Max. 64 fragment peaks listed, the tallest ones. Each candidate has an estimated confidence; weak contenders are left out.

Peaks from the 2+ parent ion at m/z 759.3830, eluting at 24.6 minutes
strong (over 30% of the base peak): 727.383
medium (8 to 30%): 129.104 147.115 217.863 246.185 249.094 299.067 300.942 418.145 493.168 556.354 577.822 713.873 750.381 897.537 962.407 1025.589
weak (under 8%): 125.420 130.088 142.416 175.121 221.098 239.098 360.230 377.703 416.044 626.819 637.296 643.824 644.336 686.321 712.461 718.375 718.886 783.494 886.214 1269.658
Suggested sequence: M[Oxidation]TDEQNARPVNVK (confidence 0.99)
Molecular formula: C61H104N20O23S
Calculated monoisotopic mass: 1516.7304 Da
Precursor error: +13.9 ppm
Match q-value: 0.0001
From protein: DUF4044 domain-containing protein (KII88_03825, A0AB35FYA8)
Species: Leuconostoc gelidum
Annotation:
147.115 y1
246.185 y2
360.230 y3
556.354 y5
712.461 y6
783.494 y7
897.537 y8
1025.589 y9
577.822 y10^2
1269.658 y11
249.094 b2
493.168 b4
962.407 b8
686.321 b12^2
129.104 y1-18
130.088 y1-17
626.819 y11-17^2
221.098 a2
727.383 p-64^2
750.381 p-18^2

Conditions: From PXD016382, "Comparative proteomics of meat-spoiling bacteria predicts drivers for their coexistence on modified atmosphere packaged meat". Sample details: material: bacterial cells; medium: meat simulation medium; time: exponential growth phase. enzyme=trypsin. Acquired on Q Exactive HF-X with HCD.